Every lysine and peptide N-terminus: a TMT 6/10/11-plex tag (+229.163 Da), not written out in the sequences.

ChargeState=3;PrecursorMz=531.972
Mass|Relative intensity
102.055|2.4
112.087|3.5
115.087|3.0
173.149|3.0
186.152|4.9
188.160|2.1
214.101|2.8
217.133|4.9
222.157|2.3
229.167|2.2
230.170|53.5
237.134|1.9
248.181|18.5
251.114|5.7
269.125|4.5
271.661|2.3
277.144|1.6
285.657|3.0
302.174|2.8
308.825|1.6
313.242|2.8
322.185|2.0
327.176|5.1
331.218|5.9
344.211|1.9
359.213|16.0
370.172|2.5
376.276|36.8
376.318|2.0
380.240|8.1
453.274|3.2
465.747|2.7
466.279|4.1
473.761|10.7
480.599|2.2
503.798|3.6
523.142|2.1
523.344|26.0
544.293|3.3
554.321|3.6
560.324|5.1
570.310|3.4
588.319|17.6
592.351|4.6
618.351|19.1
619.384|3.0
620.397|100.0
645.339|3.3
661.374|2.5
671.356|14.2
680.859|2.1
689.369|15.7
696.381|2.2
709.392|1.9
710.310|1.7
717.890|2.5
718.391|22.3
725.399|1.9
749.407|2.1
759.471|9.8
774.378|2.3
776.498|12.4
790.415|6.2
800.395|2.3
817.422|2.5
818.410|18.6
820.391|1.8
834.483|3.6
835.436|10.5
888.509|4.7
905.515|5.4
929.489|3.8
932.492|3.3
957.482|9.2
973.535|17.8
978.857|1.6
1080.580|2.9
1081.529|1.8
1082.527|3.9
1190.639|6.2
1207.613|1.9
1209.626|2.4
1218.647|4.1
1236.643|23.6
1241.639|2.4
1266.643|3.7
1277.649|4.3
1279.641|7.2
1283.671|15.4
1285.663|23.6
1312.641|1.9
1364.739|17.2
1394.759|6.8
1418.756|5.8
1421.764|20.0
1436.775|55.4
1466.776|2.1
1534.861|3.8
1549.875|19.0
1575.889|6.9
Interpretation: EQTTERPFK (high)
Chemical formula: C65[13C]8H118N16[15N]2O21
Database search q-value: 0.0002
Precursor neutral mass: 1592.894 Da
Order not fixed by the main ion series: none
Peak annotations: 102.06 E immonium, 112.09 R-NH3 immonium, 230.17 tag ion, 331.22 a1, 359.21 b1, 376.28 y1, 380.24 y4-NH3^2+, 453.27 y5^2+, 503.80 y6^2+, 523.34 y2, 554.32 y7^2+, 560.32 a3, 570.31 b3-H2O, 588.32 b3, 618.35 y8^2+, 620.40 y3, 661.37 a4, 671.36 b4-H2O, 689.37 b4, 759.47 y4-NH3, 776.50 y4, 790.42 a5, 800.40 b5-H2O, 818.41 b5, 888.51 y5-NH3, 957.48 b6-NH3

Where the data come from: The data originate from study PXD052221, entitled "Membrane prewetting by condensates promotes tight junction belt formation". Derived from Canis lupus familiaris. Sample details: strain: MDCK-II. enzyme=trypsin. Mass spectrometer used: Orbitrap Fusion Lumos.